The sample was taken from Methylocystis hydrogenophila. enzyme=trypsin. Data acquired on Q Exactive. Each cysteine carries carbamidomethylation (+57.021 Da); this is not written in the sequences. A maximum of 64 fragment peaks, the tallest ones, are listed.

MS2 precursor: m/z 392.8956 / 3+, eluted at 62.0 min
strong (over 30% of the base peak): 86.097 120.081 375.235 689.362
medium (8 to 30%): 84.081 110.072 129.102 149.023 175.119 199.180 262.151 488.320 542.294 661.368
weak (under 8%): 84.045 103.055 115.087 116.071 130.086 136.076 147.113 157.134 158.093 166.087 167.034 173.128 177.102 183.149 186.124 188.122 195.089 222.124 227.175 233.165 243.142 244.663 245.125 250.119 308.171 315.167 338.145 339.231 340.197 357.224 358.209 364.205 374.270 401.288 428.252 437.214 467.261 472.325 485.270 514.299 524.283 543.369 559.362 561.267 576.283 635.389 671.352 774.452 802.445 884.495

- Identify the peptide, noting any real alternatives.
  KGELGGFILSR - 0.99

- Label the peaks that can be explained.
  86.097 -> immonium L/I | 375.235 -> y3 | 120.081 -> immonium F | 689.362 -> b7 | 262.151 -> y2 | 488.320 -> y4 | 84.081 -> immonium K-NH3 | 175.119 -> y1 | 542.294 -> b6 | 199.180 -> int(IL-CO) | 661.368 -> a7 | 245.125 -> y2-NH3 | 357.224 -> y3-H2O | 671.352 -> b7-H2O | 158.093 -> y1-NH3 | 188.122 -> y3 2+ | 524.283 -> b6-H2O | 802.445 -> b8 | 227.175 -> int(IL) | 244.663 -> y4 2+ | 428.252 -> b4 | 315.167 -> b3 | 358.209 -> y3-NH3 | 485.270 -> b5 | 84.045 -> immonium E-H2O | 186.124 -> b2 | 514.299 -> a6 | 243.142 -> b5 2+ | 635.389 -> y5 | 467.261 -> b5-H2O | 774.452 -> a8

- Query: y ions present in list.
  y1, y2, y3, y4 and y5.

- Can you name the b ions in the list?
  b2, b3, b4, b5, b6, b7 and b8.

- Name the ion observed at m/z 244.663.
  mz=244.663; ion=y4 2+; description=the last 4 residues (ILSR), charge 2+